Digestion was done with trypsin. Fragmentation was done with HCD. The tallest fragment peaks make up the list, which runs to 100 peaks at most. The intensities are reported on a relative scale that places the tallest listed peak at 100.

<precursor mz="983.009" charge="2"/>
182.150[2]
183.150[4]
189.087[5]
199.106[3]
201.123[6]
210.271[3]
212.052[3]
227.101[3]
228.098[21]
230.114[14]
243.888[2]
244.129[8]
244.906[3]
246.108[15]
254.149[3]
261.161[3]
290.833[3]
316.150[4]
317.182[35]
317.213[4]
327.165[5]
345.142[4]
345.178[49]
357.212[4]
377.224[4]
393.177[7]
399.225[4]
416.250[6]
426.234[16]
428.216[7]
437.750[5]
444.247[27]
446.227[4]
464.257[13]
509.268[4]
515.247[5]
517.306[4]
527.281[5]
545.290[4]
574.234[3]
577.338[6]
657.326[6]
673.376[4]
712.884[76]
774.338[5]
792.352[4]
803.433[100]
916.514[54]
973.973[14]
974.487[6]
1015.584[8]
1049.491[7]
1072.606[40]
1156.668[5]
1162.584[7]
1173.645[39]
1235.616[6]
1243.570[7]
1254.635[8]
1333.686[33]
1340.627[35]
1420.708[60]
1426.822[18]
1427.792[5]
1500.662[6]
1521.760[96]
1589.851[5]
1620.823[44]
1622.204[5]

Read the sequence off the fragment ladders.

Precursor record: m/z 983.009 | charge 2+ | neutral mass 1964.003 Da.

Stepping through the y ions from the C-terminus, beginning from water plus a proton (19.018):
y 377.224: +358.206 = a gap, not read here
y 464.257: +87.033 = S
y 577.338: +113.081 = L/I
y 803.433: +226.095 = possibly E + P
y 916.514: +113.081 = L/I
y 1015.584: +99.070 = V
y 1072.606: +57.022 = G
y 1173.645: +101.039 = T
y 1333.686: +160.041 = C(+57.02)
y 1420.708: +87.022 = S
y 1521.760: +101.052 = T
y 1620.823: +99.063 = V
Delta (MH+ - last y): 344.19 = a gap, not read here

In the b series, reading runs from the N-terminus and begins at a proton (1.007):
b2 189.087: +188.080 = possibly G + M, or S + T
b3 246.108: +57.021 = G
b4 345.178: +99.070 = V
b5 444.247: +99.069 = V
b6 545.290: +101.043 = T
b8 792.352: +247.062 = possibly C(+57.02) + S
b 1049.491: +257.139 = possibly E + K, or R + T
b 1162.584: +113.093 = L/I

Together the steps give [188.080]GVVTSC[+57.0215]TGVL[226.095]LS[358.206], with each open stretch written as its mass. Mass does not tell L from I, so L stands for either.

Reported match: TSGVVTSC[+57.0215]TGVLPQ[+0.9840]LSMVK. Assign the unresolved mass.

188.080 Da is TS, whose residues add up to 188.080.
226.095 Da is PQ[+0.9840], whose residues add up to 226.095.
358.206 Da is MVK, whose residues add up to 358.204.
The whole peptide comes to 1963.996 Da, against 1964.003 measured.

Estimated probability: 0.99
What each peak is:
189.087 → b2
199.106 → internal PQ[+0.9840]-CO
201.123 → internal VT
227.101 → internal PQ[+0.9840]
228.098 → b3-H2O
244.129 → internal SGV
246.108 → b3
317.182 → a4
327.165 → b4-H2O
345.178 → b4
357.212 → internal GVVT
377.224 → y3
416.250 → a5
426.234 → b5-H2O
444.247 → b5
464.257 → y4
527.281 → b6-H2O
545.290 → b6
577.338 → y5
657.326 → internal PQ[+0.9840]LSMV
774.338 → b8-H2O
792.352 → b8
803.433 → y7
916.514 → y8
974.487 → p-NH3(2+)
1015.584 → y9
1049.491 → b11
1072.606 → y10
1162.584 → b12
1173.645 → y11
1333.686 → y12
1420.708 → y13
1521.760 → y14
1620.823 → y15